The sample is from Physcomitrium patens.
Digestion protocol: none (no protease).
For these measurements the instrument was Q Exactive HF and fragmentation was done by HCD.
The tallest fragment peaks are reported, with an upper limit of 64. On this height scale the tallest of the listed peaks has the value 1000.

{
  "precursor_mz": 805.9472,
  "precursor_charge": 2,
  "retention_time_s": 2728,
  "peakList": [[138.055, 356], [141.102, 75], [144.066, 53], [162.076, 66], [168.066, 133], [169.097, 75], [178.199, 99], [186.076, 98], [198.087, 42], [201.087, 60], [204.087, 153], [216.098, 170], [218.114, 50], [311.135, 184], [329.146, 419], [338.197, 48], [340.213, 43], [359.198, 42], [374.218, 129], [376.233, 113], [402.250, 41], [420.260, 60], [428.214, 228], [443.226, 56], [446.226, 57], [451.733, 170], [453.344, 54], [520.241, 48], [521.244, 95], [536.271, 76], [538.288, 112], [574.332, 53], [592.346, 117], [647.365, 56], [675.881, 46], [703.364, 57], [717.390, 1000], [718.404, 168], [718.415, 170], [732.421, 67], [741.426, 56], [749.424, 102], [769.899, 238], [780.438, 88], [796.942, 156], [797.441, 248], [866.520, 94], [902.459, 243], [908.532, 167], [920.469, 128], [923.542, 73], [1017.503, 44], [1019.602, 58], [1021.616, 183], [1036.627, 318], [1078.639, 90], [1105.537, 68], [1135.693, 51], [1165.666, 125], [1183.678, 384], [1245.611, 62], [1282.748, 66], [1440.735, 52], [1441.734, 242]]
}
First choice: (ac)-ASQVPRVKLGSQGLE
Posterior probability: 99%
Could also be: none found
Modifications: acetylation on the N-terminus
Elemental formula: C69H119N21O23
Calculated monoisotopic mass: 1609.8788 Da
Cleavages seen: 12 of 14
Precursor neutral mass: 1609.880 Da
Order not shown by the fragments: P5-V7
Peak annotations: 329.146 -> b3; 1183.678 -> y11; 797.441 -> prec-17(2+); 428.214 -> b4; 311.135 -> b3-18; 1021.616 -> b9; 908.532 -> b8; 796.942 -> prec-18(2+); 1165.666 -> b11; 592.346 -> y11(2+); 749.424 -> y14(2+); 1078.639 -> b10; 780.438 -> b7; 732.421 -> b14(2+); 1282.748 -> y12; 201.087 -> b2; 446.226 -> y4; 703.364 -> y7; 647.365 -> b12(2+); 574.332 -> b11-18(2+); 675.881 -> b13(2+)